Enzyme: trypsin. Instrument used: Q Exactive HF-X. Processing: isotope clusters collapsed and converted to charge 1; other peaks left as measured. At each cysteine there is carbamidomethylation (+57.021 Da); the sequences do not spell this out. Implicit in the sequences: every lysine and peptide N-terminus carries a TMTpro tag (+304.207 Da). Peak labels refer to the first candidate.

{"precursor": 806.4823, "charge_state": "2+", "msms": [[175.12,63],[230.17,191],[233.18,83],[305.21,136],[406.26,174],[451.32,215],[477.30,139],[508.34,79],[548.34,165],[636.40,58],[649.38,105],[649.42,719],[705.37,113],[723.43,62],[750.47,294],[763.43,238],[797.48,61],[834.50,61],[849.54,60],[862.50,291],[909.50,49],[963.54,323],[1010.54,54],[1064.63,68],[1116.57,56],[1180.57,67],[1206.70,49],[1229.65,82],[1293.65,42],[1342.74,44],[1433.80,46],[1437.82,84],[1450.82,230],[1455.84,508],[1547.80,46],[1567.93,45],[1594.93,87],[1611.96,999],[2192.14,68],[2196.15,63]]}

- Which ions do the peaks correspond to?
  451.32,y1
649.42,y3
750.47,y4
849.54,y5
1064.63,y7
1206.70,y9
406.26,b1
477.30,b2
548.34,b3
649.38,b4
763.43,b5
862.50,b6
963.54,b7
834.50,a6
797.48,parent-H2O^2+
1611.96,parent
305.21,whole tag

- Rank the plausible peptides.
  TAATNVTPTK - very strong

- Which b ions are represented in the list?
  b1, b2, b3, b4, b5, b6 and b7.